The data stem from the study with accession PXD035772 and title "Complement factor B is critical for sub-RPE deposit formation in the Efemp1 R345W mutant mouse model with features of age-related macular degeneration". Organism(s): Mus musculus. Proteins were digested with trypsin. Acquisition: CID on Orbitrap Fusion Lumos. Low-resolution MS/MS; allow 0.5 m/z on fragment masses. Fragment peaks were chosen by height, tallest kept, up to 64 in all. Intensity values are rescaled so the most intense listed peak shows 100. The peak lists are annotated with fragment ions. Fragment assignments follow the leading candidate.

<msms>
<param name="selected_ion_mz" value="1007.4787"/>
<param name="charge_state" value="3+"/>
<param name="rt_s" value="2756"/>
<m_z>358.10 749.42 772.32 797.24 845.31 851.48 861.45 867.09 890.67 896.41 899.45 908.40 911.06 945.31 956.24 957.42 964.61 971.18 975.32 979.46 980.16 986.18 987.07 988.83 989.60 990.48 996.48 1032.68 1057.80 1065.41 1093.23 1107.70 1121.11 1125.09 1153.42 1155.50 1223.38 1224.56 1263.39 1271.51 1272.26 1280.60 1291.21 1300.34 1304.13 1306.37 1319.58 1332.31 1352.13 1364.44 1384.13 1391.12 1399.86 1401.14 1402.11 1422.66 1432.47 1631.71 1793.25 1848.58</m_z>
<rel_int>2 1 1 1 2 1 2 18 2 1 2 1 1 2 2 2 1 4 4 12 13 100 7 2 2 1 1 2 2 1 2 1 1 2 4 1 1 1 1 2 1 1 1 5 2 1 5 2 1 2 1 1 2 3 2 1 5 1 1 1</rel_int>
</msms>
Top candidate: unknown